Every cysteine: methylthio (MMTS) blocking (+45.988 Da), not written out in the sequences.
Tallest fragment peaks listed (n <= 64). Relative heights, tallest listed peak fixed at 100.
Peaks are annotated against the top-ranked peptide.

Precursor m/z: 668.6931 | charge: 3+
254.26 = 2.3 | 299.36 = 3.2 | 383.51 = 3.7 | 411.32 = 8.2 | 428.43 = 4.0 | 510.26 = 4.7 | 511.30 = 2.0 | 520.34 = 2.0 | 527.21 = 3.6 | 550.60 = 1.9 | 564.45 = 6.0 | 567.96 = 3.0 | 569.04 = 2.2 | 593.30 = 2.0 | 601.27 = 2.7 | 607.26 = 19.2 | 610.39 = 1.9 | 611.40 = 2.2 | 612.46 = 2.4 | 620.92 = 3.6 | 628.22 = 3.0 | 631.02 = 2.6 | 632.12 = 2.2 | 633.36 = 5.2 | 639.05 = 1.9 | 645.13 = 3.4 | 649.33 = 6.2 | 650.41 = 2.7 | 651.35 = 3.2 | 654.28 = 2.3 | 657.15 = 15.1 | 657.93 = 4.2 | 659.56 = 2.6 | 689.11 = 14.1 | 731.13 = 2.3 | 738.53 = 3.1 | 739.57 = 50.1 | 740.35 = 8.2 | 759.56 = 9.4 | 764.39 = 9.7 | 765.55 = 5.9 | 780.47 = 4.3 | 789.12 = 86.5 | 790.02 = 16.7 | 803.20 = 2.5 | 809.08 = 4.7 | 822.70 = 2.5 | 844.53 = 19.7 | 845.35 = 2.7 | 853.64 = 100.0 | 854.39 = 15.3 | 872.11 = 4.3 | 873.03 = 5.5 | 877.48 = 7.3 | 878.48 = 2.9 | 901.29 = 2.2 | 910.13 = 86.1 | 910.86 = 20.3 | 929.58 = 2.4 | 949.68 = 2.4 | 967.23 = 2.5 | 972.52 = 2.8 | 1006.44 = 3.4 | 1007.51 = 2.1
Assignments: 520.34 y4+, 649.33 y5+ +E, 764.39 y6+ +D, 877.48 y7+ +I, 1006.44 y8+ +E, 567.96 y9++ +K, 689.11 y11++ +NQ, 739.57 y12++ +T, 789.12 y13++ +V, 853.64 y14++ +E, 910.13 y15++ +L, 607.26 y15+++, 967.23 y16++ +N, 527.21 b5+, 628.22 b6+ +T, 564.45 b10++, 620.92 b11++ +I, 873.03 b15++, 929.58 b16++ +L, 844.53 y14-H2O++, 411.32 b4-NH3+, 510.26 b5-NH3+, 511.30 b5-NH3+ isotope, 650.41 y5+ isotope, 765.55 y6+ isotope, 878.48 y7+ isotope, 1007.51 y8+ isotope
Top hit: ANLEVTNQKEIDEFLLK
Estimated confidence: 99%
Precursor mass error: -0.0 ppm
Bonds covered: 14 of 16
Source protein: Enolase (BEMITA_LOCUS13484, A0A7S5HG60)
Residues: 80-96
Order not fixed by the main ion series: N7-Q8, F14-L15

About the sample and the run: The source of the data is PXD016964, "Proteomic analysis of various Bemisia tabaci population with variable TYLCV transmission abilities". The sample was prepared from Bemisia tabaci. Sample details: material: whole adult insects; medium: cotton seedlings. Digestion enzyme: trypsin. Acquisition was done on LTQ Orbitrap Velos. Fragment masses are of low resolution, good to about 0.5 m/z.